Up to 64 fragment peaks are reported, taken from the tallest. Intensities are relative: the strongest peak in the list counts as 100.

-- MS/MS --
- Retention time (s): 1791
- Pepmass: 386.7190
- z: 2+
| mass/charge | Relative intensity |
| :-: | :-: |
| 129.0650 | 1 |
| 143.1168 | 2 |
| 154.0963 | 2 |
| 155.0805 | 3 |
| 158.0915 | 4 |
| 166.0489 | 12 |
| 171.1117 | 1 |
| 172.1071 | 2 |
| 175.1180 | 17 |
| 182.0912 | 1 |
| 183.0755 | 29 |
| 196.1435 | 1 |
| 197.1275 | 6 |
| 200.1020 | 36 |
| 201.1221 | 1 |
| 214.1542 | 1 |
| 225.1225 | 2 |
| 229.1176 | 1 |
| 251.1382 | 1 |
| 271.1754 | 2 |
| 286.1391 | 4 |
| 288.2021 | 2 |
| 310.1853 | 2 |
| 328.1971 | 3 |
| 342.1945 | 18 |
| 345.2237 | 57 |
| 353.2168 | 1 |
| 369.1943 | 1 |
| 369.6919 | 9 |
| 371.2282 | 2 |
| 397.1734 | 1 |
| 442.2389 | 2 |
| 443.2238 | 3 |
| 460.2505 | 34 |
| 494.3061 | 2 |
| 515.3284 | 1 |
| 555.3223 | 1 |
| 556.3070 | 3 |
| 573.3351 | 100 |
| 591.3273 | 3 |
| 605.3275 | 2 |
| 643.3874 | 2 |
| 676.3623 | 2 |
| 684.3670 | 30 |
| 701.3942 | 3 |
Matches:
1. AQLDGLR (85%)
2. AQIDGLR (10%)
I/L variants: identical fragment masses.
Molecular formula: C32H57N11O11 | Calculated monoisotopic mass: 771.4239 Da | Precursor mass error: -0.6 ppm | Share of listed intensity explained: 86% | Bonds covered: 6 of 6
Fragment matches (top candidate): 143.1168 int. GL-CO, 158.0915 y1-NH3+, 171.1117 int. GL, 172.1071 a2+, 175.1180 y1+, 182.0912 b2-H2O+, 183.0755 b2-NH3+, 200.1020 b2+, 201.1221 int. LD-CO, 229.1176 int. LD, 271.1754 y2-NH3+, 286.1391 int. LDG, 288.2021 y2+, 328.1971 y3-NH3+, 342.1945 y6-H2O++, 345.2237 y3+, 442.2389 y4-H2O+, 443.2238 y4-NH3+, 460.2505 y4+, 555.3223 y5-H2O+, 556.3070 y5-NH3+, 573.3351 y5+, 684.3670 y6-NH3+, 701.3942 y6+

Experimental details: The study covers Yarrowia lipolytica and Rhodotorula toruloides. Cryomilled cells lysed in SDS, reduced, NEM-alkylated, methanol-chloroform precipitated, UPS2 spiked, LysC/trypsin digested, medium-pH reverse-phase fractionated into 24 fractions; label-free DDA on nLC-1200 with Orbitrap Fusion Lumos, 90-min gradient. Experimental condition: strain: IFO0880; material: cells; method: label-free data-dependent acquisition, Orbitrap Fusion Lumos. Peptides were produced with trypsin as the protease. The technique used to fragment the peptides was HCD.